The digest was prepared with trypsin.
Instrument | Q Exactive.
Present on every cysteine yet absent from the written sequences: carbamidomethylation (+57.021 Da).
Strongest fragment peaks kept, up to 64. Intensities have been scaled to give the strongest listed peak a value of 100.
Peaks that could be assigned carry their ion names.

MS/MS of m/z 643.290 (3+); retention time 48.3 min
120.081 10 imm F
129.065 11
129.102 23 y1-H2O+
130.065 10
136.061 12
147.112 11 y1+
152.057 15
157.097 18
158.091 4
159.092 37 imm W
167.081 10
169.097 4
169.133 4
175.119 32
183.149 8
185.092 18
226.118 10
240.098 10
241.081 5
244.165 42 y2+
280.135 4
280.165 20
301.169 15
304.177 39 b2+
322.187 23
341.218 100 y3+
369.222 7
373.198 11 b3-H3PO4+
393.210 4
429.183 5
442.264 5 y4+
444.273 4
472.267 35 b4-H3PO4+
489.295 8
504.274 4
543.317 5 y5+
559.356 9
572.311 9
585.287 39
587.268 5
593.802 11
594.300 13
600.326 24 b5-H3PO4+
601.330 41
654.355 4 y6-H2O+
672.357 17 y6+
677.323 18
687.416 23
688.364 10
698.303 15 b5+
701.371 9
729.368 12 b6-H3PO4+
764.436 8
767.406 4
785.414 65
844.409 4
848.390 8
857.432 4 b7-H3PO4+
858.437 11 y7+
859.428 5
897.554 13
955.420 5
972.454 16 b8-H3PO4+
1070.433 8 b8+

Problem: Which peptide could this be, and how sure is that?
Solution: RFS[Phospho]VQEQDWETTPPK
Reliability: 99%

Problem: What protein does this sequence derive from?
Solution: Ribosomal RNA small subunit methyltransferase NEP1 (Emg1, O35130), residues 14 to 28.